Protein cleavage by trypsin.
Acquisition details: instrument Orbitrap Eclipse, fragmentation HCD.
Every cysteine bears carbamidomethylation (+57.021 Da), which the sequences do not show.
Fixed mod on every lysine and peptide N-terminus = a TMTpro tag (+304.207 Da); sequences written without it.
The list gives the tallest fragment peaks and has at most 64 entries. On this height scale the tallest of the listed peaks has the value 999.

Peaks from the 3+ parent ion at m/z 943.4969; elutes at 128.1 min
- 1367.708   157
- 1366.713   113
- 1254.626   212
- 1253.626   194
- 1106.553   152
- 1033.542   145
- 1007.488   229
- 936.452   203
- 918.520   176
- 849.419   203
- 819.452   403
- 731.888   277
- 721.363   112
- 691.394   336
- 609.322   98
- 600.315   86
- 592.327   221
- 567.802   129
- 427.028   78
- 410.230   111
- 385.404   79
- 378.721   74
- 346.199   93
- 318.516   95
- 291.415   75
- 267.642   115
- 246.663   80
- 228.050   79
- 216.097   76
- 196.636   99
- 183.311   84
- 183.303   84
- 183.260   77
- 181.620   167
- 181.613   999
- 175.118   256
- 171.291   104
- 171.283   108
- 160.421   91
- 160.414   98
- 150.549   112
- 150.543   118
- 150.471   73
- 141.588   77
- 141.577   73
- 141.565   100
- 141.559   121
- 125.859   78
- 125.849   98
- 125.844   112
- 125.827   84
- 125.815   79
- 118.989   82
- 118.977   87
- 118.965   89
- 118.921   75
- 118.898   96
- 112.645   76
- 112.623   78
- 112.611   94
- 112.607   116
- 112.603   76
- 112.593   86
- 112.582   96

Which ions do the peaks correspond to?
y1 +R = 175.118; y6 = 721.363; y8 +GA = 849.419; y9 +S = 936.452; y10 +A = 1007.488; y11 +V = 1106.553; y12 +F = 1253.626; y13 +L = 1366.713; b3 +GET = 592.327; b4 +V = 691.394; b5 +Q = 819.452; b6 +V = 918.520; b7 +D = 1033.542; y14-NH3 2+ = 731.888; int(ASG) = 216.097; y12 iso1 = 1254.626; y13 iso1 = 1367.708

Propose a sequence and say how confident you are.
GETVQVDTTNILFVASGAFNGLDR
Estimated probability: 99%

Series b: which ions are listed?
b3, b4, b5, b6 and b7.

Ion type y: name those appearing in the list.
y1, y6, y8, y9, y10, y11, y12 and y13.

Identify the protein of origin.
ATP-dependent clpX-like chaperone, mitochondrial (CLPX, O76031), residues 405 to 428.

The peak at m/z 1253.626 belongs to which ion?
m/z 1253.626 is due to y12, that is, the last 12 residues (FVASGAFNGLDR), charge 1+.